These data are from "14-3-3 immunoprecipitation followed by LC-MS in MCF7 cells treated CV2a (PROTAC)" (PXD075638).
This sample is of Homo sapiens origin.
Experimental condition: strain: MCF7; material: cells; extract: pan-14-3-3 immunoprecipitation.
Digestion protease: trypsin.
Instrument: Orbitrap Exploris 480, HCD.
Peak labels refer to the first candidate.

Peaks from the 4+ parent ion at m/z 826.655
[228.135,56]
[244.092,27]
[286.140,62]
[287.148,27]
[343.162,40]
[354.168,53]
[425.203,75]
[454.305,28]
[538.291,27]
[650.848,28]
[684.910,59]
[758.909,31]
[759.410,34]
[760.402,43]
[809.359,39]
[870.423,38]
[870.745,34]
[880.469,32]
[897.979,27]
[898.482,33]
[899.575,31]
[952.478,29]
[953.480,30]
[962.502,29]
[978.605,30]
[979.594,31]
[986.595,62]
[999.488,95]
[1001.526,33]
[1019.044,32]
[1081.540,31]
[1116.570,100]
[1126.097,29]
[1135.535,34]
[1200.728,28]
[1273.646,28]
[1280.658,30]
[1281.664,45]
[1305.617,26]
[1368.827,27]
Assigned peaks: y23(3+) 870.423; y25(3+) 952.478; b3 286.140; b23(2+) 1280.658
ID: VADYFVVAGLTDVSKPLEEEIHFNDAC(+57.02)HK
Probability correct: 60%
Alternative assignments: anything else (40%)
Neutral mass: 3302.591 Da